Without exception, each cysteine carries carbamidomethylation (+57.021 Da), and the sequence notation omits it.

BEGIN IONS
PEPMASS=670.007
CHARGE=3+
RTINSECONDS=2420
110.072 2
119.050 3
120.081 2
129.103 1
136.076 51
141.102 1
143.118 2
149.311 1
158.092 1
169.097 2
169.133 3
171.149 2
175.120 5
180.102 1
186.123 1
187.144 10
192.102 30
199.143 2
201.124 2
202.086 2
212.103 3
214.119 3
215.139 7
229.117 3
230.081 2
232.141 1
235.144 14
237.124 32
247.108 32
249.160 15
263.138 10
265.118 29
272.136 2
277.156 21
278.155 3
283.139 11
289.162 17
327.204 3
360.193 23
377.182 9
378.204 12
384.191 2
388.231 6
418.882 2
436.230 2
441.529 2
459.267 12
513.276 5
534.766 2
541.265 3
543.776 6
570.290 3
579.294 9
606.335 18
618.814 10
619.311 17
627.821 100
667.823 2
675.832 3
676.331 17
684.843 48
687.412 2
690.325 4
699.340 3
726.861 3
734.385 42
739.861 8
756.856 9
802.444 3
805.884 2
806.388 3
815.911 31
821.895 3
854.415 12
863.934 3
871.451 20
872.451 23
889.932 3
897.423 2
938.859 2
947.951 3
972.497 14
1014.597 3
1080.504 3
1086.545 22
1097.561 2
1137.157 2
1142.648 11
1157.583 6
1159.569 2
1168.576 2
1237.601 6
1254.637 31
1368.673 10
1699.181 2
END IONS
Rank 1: YTIYVNPANTHQFAVGGR - firm, 99%
Explained intensity: 83% | Backbone bonds with an ion: 16 of 17 | Protein match: DDB1- and CUL4-associated factor 8 (DCAF8, Q5TAQ9) | Position in protein: 335-352 | Protein's organism: Homo sapiens | Residues the ladder does not order: Y1-T2
Peak assignments: imm H = 110.072, imm F = 120.081, imm Y = 136.076, int(PA-CO) = 141.102, y1-NH3+ = 158.092, int(PA) = 169.097, y1+ = 175.120, int(VN-CO) = 186.123, int(TI-CO) = 187.144, int(NP) = 212.103, int(VN) = 214.119, int(TI) = 215.139, y2+ = 232.141, int(YV-CO) = 235.144, a2+ = 237.124, b2-H2O+ = 247.108, int(IY-CO) = 249.160, int(YV) = 263.138, b2+ = 265.118, y3-NH3+ = 272.136, int(IY) = 277.156, int(NPA) = 283.139, y3+ = 289.162, b3-H2O+ = 360.193, int(YVN) = 377.182, b3+ = 378.204, int(PANT) = 384.191, y4+ = 388.231, y8++ = 436.230, y5+ = 459.267, y10-H2O++ = 534.766, b4+ = 541.265, y10++ = 543.776, y11-H2O++ = 570.290, y11++ = 579.294, y6+ = 606.335, y12-H2O++ = 618.814, y12-NH3++ = 619.311, y12++ = 627.821, y13-H2O++ = 675.832, y13-NH3++ = 676.331, y13++ = 684.843, y7+ = 734.385, y15++ = 815.911, y16-NH3++ = 863.934, y8+ = 871.451, y16++ = 872.451, y9+ = 972.497, y10+ = 1086.545, y11+ = 1157.583, y12-NH3+ = 1237.601, y12+ = 1254.637, y13+ = 1368.673

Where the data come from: Sample from Homo sapiens. MS2 fragmentation method: HCD.